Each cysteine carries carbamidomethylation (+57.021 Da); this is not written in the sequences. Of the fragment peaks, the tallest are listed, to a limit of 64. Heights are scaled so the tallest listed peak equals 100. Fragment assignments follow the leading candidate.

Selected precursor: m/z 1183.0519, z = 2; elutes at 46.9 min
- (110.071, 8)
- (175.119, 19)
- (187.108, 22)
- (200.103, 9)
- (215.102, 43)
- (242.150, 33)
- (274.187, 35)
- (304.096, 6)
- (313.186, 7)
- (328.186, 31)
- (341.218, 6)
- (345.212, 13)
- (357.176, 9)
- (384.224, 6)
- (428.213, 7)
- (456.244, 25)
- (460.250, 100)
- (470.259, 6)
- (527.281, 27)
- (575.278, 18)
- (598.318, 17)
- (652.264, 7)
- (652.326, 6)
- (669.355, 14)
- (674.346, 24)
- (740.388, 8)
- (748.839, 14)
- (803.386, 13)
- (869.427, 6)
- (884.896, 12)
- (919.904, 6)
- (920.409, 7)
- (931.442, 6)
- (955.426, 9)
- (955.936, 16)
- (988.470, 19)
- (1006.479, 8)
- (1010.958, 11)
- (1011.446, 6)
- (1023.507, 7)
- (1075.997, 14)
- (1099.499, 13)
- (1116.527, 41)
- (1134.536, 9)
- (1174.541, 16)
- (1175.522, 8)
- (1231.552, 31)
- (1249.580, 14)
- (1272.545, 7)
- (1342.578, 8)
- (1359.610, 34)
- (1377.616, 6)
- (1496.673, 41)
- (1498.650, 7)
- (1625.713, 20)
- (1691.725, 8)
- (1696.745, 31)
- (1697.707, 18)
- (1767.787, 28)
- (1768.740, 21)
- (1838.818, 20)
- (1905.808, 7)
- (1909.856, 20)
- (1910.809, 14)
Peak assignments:
m/z 175.12: y(1)+ +R
m/z 274.19: y(2)+ +V
m/z 460.25: y(4)+ +GE
m/z 575.28: y(5)+ +N(+0.98)
m/z 674.35: y(6)+ +V
m/z 803.39: y(7)+ +E
m/z 931.44: y(8)+ +Q
m/z 988.47: y(9)+ +G
m/z 1116.53: y(10)+ +Q
m/z 1231.55: y(11)+ +D
m/z 1359.61: y(12)+ +Q
m/z 1496.67: y(13)+ +H
m/z 748.84: y(13)++
m/z 1625.71: y(14)+ +E
m/z 1696.75: y(15)+ +A
m/z 1767.79: y(16)+ +A
m/z 1838.82: y(17)+ +A
m/z 919.90: y(17)++
m/z 1909.86: y(18)+ +A
m/z 955.43: y(18)++
m/z 1076.00: y(20)++ +LQ
m/z 215.10: b(2)+ +DV
m/z 328.19: b(3)+ +L
m/z 456.24: b(4)+ +Q
m/z 527.28: b(5)+ +A
m/z 598.32: b(6)+ +A
m/z 669.36: b(7)+ +A
m/z 740.39: b(8)+ +A
m/z 869.43: b(9)+ +E
m/z 1249.58: b(12)+ +HQD
m/z 1099.50: y(10)-NH3+
m/z 1342.58: y(12)-NH3+
m/z 1010.96: y(19)-NH3++
m/z 652.33: b(7)-NH3+
m/z 187.11: a(2)+
m/z 1174.54: prec-NH3++
m/z 200.10: internal QA
m/z 242.15: internal LQ
m/z 313.19: internal LQA
m/z 341.22: internal VLQ
m/z 357.18: internal QEV
m/z 384.22: internal LQAA
m/z 110.07: imm. H
m/z 920.41: y(17)++ iso1
m/z 955.94: y(18)++ iso1
First choice: DVLQAAAAEHQDQGQEVN(+0.98)GEVR [99%]
Calculated monoisotopic mass: 2364.0942 Da
Matched intensity: 84%
Bonds covered: 19 of 21
Protein: Golgin subfamily A member 3 (GOLGA3, Q08378)
Residues: 363-384
Species: Homo sapiens
Measured neutral mass: 2364.089 Da

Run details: The sample was sourced from Homo sapiens. Sample conditions: clinical group: histologically normal; time: adult; material: B cells; extract: basic reversed-phase peptide fractionation; method: basic reversed-phase fractionation, LTQ Orbitrap Elite; fraction: 16. Digestion enzyme: trypsin. Method used for fragmentation: HCD.